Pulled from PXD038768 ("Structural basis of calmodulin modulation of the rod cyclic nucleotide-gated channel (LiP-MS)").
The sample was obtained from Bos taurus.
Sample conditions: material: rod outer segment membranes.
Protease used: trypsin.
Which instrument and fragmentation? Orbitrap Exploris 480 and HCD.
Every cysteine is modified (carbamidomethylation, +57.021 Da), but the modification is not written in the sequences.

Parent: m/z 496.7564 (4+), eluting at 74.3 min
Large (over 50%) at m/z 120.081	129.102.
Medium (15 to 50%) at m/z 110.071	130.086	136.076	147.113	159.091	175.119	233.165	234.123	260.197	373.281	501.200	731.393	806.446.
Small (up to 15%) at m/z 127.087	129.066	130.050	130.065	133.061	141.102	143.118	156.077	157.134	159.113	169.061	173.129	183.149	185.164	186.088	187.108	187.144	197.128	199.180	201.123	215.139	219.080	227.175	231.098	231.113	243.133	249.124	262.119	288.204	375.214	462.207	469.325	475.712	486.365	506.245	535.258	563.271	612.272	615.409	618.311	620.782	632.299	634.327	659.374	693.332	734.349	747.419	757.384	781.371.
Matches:
1. KVDGPHFTENDEEILLK (0.99)
Modifications: none; Formula: C88H138N22O30; Error: +0.8 ppm; Matched intensity: 42%; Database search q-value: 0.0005; Termini: one end was not made by the enzyme; Residues whose order the peaks leave open: K1-H6, F7-E9
Ions assigned: y1 147.113 | y2 260.197 | y3 373.281 | y3++ 187.144 | y4 486.365 | y5 615.409 | b6 634.327 | b9++ 506.245 | b10++ 563.271 | b11++ 620.782 | y1-H2O 129.102 | y1-NH3 130.086 | b11-NH3++ 612.272 | imm. H 110.071 | imm. F 120.081